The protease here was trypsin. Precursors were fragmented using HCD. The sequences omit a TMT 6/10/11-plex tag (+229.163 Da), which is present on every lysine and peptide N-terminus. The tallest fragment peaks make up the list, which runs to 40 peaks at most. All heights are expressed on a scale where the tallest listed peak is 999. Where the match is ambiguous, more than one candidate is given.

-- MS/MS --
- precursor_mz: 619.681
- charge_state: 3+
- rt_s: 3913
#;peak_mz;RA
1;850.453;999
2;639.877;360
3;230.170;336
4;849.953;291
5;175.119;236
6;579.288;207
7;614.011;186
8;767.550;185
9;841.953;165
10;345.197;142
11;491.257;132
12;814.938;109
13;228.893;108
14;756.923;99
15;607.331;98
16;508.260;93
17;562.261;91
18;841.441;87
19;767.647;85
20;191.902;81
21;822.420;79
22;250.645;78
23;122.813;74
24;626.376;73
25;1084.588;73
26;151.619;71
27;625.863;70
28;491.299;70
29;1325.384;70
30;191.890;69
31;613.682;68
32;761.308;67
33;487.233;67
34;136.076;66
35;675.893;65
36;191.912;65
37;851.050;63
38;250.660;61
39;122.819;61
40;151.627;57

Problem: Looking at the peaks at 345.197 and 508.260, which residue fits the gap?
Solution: Taking the difference yields 163.063, in agreement with tyrosine (Y), residue mass 163.063.

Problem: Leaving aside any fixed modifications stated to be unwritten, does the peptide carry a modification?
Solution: None.

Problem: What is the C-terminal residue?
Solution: That is arginine (R).

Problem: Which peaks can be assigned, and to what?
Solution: 175.119: y(1) +R | 579.288: y(5) | 625.863: y(9)^2 | 756.923: y(11)^2 +YV | 345.197: b(1) +D | 508.260: b(2) +Y | 607.331: b(3) +V | 822.420: b(5) +TN | 639.877: b(7)^2 +VK | 562.261: y(5)-NH3 | 613.682: precursor-H2O^3 | 614.011: precursor-NH3^3 | 136.076: immonium Y | 230.170: whole tag

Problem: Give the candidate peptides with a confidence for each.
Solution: DYVTNVKPSGYR
Posterior probability: 99%
Lower-ranked matches: none

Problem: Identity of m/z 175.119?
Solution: m/z 175.119: y(1), the last residue (R), charge 1+.

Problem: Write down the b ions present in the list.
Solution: b1, b2, b3, b5 and b7.

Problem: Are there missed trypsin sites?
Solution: It has none.

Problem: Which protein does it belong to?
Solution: GTP pyrophosphokinase (BWR10_04035, A0AAC9LW56), residues 106 to 117; it is shared, with other genes numbering 1.